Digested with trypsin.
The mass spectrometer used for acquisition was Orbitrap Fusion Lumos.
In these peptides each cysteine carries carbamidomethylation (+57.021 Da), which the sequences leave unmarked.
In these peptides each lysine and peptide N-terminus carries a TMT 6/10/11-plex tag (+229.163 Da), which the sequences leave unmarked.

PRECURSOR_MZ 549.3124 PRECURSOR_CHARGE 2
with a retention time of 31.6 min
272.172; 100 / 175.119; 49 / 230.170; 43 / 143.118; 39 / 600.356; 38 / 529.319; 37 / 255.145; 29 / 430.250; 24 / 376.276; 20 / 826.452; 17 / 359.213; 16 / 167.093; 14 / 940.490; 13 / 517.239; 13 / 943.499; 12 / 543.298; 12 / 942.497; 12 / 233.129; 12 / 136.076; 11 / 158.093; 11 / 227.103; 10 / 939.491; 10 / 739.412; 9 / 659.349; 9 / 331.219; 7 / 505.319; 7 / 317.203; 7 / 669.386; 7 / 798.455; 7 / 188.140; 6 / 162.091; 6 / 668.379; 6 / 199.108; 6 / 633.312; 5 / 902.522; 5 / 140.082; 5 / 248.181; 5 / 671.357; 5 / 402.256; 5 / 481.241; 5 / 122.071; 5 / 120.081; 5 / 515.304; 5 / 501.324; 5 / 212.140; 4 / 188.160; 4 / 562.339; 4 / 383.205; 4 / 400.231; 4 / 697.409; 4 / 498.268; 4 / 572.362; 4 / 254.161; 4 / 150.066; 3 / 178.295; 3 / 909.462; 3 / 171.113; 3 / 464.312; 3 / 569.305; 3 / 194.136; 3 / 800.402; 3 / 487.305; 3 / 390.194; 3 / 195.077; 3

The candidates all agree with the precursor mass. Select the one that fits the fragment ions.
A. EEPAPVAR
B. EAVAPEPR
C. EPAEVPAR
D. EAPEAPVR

B; EAVAPEPR.

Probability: 0.99
What each peak is:
143.12 AV-CO internal
158.09 y1-NH3+
171.11 AV internal
175.12 y1+
199.11 PE-CO internal
227.10 PE internal
230.17 whole tag
254.16 y2-H2O+
255.15 y2-NH3+
272.17 y2+
331.22 a1+
359.21 b1+
383.21 y3-H2O+
402.26 a2+
430.25 b2+
481.24 y4-NH3+
498.27 y4+
501.32 a3+
529.32 b3+
569.31 y5+
572.36 a4+
600.36 b4+
668.38 y6+
697.41 b5+
739.41 y7+
798.46 a6+
826.45 b6+